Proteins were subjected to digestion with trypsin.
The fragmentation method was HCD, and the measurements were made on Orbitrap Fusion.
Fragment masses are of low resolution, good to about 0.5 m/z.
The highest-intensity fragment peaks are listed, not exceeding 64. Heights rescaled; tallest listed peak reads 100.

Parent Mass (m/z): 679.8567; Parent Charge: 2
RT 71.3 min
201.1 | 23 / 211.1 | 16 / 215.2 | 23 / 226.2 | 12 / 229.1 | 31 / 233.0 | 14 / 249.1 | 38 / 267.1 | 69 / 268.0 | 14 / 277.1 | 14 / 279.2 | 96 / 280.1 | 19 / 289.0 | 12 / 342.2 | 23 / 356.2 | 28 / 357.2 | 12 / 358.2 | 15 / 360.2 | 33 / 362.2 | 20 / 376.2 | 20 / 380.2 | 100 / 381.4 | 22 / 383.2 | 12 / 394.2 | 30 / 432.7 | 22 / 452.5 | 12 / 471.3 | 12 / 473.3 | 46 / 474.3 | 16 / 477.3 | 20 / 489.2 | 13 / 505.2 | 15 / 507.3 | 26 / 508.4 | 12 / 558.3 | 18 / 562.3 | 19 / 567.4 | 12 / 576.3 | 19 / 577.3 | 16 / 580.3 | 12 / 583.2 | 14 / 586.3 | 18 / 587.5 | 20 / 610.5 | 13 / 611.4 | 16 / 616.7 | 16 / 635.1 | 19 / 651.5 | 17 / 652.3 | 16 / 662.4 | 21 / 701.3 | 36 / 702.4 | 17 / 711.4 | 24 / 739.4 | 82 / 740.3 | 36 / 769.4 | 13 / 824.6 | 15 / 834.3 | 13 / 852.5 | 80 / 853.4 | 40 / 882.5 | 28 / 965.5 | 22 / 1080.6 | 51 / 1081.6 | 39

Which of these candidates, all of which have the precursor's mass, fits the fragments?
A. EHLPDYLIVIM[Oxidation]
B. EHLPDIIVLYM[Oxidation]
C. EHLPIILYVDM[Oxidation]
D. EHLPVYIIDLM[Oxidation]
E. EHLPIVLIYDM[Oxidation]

Selected: D, EHLPVYIIDLM[Oxidation]. b and y ions matched: 6 for A, 4 for B, 5 for C, 13 for D and 5 for E.

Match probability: 0.99
Annotation: 380.2 [b3], 279.2 [y2], 739.4 [b6], 852.5 [b7], 267.1 [b2], 1080.6 [b9], 853.4 [b7 iso1], 1081.6 [b9 iso1], 249.1 [b2-H2O], 740.3 [b6 iso1], 394.2 [y3], 882.5 [y7], 507.3 [y4], 711.4 [a6], 965.5 [b8], 381.4 [b3 iso1], 477.3 [b4], 376.2 [y3-H2O], 362.2 [b3-H2O], 576.3 [b5], 558.3 [b5-H2O]